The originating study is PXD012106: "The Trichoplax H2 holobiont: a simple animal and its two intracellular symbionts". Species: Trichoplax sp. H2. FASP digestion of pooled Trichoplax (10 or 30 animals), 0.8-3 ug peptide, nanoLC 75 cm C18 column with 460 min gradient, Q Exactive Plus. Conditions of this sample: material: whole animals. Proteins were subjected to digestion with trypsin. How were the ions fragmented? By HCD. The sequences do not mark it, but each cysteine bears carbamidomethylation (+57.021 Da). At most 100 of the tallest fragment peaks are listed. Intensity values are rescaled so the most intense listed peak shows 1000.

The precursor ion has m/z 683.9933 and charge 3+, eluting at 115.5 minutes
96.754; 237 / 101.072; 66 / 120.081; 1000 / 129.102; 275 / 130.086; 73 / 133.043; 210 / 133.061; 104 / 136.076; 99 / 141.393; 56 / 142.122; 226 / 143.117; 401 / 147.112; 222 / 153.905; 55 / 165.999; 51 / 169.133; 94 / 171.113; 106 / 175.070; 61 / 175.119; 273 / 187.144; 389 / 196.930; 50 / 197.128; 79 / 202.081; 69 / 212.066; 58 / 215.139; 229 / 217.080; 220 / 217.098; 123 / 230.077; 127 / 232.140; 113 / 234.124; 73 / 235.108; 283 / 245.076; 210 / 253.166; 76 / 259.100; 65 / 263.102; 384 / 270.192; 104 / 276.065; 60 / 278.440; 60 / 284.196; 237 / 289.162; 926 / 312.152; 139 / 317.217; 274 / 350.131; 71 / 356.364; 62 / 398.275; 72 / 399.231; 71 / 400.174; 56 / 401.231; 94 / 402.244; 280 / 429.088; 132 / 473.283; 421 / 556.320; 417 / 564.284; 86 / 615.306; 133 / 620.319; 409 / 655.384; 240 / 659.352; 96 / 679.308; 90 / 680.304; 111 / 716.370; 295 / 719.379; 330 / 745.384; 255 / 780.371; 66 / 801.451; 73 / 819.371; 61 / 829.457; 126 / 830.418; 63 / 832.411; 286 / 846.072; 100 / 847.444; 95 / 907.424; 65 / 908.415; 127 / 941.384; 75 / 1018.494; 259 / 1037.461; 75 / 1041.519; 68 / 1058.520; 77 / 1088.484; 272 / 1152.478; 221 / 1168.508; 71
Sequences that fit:
1. IREPYGINDCSGNEQGLK, 99%
Modifications: only the fixed ones; Monoisotopic mass: 2048.9586 Da; Precursor error: -0.2 ppm; Share of listed intensity explained: 19%; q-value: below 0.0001; Protein match: AD domain-containing protein (TRIADDRAFT_63807, B3RQN9); Position in protein: 153-170; Neutral mass: 2048.958 Da; Order not fixed by the main ion series: I1-R2, P4-Y5, N8-D9, G12-Q15, G16-L17
Fragment assignments:
| m/z | ion |
|---|---|
| 101.072 | imm Q |
| 129.102 | y1-H2O |
| 130.086 | y1-NH3 |
| 133.043 | imm C(cam) |
| 136.076 | imm Y |
| 147.112 | y1 |
| 253.166 | b2-NH3 |
| 270.192 | b2 |
| 317.217 | y3 |
| 399.231 | b3 |
| 659.352 | b5 |
| 716.370 | b6 |
| 745.384 | y7 |
| 829.457 | b7 |
| 832.411 | y8 |
| 1058.520 | b9 |
Probable co-eluting peptide: FDSGNQVM[Oxidation]AIGGR (2+), giving y1 175.119, y2 232.140, b2 263.102, y3 289.162, b3 350.131, y4 402.244, y5 473.283, y6 620.319, y8 847.444